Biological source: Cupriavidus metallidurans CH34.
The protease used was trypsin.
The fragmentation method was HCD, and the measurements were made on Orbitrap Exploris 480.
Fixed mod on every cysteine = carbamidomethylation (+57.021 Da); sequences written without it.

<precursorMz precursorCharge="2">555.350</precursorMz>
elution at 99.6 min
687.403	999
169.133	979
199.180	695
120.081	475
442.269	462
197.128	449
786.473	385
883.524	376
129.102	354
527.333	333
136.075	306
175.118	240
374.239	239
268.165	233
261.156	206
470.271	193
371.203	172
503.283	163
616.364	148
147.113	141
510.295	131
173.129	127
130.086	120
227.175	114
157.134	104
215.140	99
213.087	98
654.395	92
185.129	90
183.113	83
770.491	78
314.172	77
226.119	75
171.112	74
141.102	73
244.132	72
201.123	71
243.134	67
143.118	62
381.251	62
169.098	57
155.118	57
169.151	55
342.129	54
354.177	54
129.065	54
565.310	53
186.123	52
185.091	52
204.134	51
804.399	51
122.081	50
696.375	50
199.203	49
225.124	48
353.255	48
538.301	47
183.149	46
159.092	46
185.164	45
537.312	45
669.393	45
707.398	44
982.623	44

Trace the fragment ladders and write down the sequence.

Precursor m/z 555.350, charge 2+, neutral mass 1108.685 Da.

Series: y; read from: C-terminus; start: water plus a proton (19.018):
y1 147.113: +128.095 = K
y2 204.134: +57.021 = G
y3 261.156: +57.022 = G
y4 374.239: +113.083 = L/I
y5 503.283: +129.044 = E
y6 616.364: +113.081 = L/I
y7 687.403: +71.039 = A
y8 786.473: +99.070 = V
y9 883.524: +97.051 = P
Spacing between the final y ion and MH+: 226.17 = a gap consistent with L/I + L/I

From these steps alone: {226.17}PVALELGGK. Leu and Ile weigh the same, so both are written L.

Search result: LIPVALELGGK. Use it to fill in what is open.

226.17 = LI (calculated 226.168)
Whole peptide: calculated 1108.686 Da, measured 1108.685.

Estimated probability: 0.99
Peak labels:
mz,ion
129.102,y1-H2O
130.086,y1-NH3
143.118,internal VA-CO
147.113,y1
157.134,internal AL-CO
169.133,internal PV-CO
171.112,internal VA
185.129,internal AL
186.123,y2-H2O
197.128,internal PV
199.180,a2
204.134,y2
215.140,internal LE-CO
225.124,internal LE-H2O
227.175,b2
243.134,internal LE
244.132,y3-NH3
261.156,y3
268.165,internal PVA
314.172,internal ALE
374.239,y4
381.251,internal IPVA
442.269,y9^2
503.283,y5
510.295,internal PVALE
616.364,y6
669.393,y7-H2O
687.403,y7
786.473,y8
883.524,y9